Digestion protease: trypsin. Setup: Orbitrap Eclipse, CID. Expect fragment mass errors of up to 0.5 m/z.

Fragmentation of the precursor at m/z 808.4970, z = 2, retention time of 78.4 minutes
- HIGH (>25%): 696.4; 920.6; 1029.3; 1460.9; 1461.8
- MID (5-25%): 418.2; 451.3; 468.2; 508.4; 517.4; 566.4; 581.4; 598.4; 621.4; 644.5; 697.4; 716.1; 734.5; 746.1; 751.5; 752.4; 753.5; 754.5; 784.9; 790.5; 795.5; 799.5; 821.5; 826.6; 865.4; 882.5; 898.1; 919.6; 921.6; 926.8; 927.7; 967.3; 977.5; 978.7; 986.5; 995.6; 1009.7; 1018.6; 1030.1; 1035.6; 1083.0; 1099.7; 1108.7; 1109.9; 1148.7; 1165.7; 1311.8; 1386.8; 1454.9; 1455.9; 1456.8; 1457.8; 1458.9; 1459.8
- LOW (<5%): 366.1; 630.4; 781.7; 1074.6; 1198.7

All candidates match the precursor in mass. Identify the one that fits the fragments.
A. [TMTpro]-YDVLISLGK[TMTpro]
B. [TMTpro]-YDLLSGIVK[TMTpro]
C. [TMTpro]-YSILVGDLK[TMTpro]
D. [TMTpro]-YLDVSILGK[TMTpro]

D fits best. b and y ion matches: 11 for A, 7 for B, 6 for C and 16 for D.

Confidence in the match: almost certain, 99%
Fragment ions: 451.3 y(1), 508.4 y(2), 621.4 y(3), 734.5 y(4), 821.5 y(5), 920.6 y(6), 1035.6 y(7), 1148.7 y(8), 468.2 b(1), 581.4 b(2), 696.4 b(3), 795.5 b(4), 882.5 b(5), 995.6 b(6), 1108.7 b(7), 1165.7 b(8), 1018.6 y(7)-NH3, 865.4 b(5)-NH3, 977.5 b(6)-H2O, 799.5 p-H2O(2+), 697.4 b(3) M+1, 921.6 y(6) M+1, 978.7 b(6)-H2O M+1